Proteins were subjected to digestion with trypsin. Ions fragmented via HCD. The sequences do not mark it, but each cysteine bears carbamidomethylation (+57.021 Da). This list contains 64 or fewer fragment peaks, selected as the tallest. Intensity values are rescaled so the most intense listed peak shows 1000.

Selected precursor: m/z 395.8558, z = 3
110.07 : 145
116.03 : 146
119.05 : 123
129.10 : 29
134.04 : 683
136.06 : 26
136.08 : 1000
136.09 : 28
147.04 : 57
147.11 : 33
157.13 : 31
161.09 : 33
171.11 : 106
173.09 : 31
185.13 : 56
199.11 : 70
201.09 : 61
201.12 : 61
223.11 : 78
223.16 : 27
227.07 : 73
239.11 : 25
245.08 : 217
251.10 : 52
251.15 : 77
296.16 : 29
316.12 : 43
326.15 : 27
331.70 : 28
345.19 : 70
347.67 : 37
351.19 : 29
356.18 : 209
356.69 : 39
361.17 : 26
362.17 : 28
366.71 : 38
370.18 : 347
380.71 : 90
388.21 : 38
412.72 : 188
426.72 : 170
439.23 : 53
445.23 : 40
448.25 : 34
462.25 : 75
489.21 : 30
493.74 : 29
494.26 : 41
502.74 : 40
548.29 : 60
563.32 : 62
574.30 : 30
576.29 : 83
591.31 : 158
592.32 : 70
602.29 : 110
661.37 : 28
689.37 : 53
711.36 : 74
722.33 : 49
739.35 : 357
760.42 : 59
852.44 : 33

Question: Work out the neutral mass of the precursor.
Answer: Neutral mass = 3 × (m/z − 1.00728) = 1184.546 Da.

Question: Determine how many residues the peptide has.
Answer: Its length is 10 residues.

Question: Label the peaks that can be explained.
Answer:
| m/z | ion |
|---|---|
| 134.04 | y1 +D |
| 251.10 | b2 +YS |
| 489.21 | b4 +TH |
| 602.29 | b5 +L |
| 739.35 | b6 +H |
| 370.18 | b6^2 |
| 852.44 | b7 +L |
| 426.72 | b7^2 |
| 462.25 | b8^2 +A |
| 116.03 | y1-H2O |
| 245.08 | y2-H2O |
| 316.12 | y3-H2O |
| 502.74 | y9-H2O^2 |
| 361.17 | b6-H2O^2 |
| 223.11 | a2 |
| 574.30 | a5 |
| 711.36 | a6 |
| 157.13 | int(LA-CO) |
| 173.09 | int(AE-CO) |
| 185.13 | int(LA) |
| 201.09 | int(AE) |
| 223.16 | int(HL-CO) |
| 239.11 | int(TH) |
| 251.15 | int(HL) |
| 326.15 | int(STH) |
| 388.21 | int(HLH) |
| 439.23 | int(STHL) |
| 110.07 | immonium H |
| 136.08 | immonium Y |

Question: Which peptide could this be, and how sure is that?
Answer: YSTHLHLAED [0.99]

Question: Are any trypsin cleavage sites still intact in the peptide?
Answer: The peptide contains none.

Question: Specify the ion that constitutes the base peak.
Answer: m/z 136.08 is due to immonium Y, that is, the immonium ion of tyrosine.

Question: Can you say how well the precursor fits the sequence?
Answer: m/z calculated: 395.8560. Resulting error: -0.5 ppm.